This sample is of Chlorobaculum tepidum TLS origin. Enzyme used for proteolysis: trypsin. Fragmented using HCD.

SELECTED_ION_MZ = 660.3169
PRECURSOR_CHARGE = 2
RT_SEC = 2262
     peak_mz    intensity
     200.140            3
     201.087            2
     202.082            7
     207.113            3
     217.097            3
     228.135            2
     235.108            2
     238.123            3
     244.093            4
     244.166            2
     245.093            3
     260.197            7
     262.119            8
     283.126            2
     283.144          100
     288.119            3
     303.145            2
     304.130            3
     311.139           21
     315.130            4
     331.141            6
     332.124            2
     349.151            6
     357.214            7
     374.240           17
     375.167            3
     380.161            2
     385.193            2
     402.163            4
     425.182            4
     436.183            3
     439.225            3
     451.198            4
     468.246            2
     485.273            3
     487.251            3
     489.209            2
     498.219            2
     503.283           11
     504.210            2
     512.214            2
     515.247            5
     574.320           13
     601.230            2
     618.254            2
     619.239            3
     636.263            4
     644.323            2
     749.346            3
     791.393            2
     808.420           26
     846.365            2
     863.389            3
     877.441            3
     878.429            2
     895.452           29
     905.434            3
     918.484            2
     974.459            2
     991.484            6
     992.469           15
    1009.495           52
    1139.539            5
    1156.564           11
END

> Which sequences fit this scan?
* YFNSFSAENLK	very high, 99%

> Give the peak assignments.
NL-CO internal = 200.140; AE internal = 201.087; NS internal = 202.082; SF-CO internal = 207.113; SF-H2O internal = 217.097; NL internal = 228.135; SF internal = 235.108; EN internal = 244.093; y2+ = 260.197; FN internal = 262.119; a2+ = 283.144; SAE internal = 288.119; b2+ = 311.139; AEN internal = 315.130; FNS-H2O internal = 331.141; FNS internal = 349.151; y3-NH3+ = 357.214; y3+ = 374.240; SAEN internal = 402.163; b3+ = 425.182; NSFS internal = 436.183; y8-H2O++ = 439.225; y4-H2O+ = 485.273; y4+ = 503.283; b4+ = 512.214; y5+ = 574.320; y6-NH3+ = 644.323; y7-NH3+ = 791.393; y7+ = 808.420; y8-H2O+ = 877.441; y8-NH3+ = 878.429; y8+ = 895.452; y9-H2O+ = 991.484; y9-NH3+ = 992.469; y9+ = 1009.495; y10-NH3+ = 1139.539; y10+ = 1156.564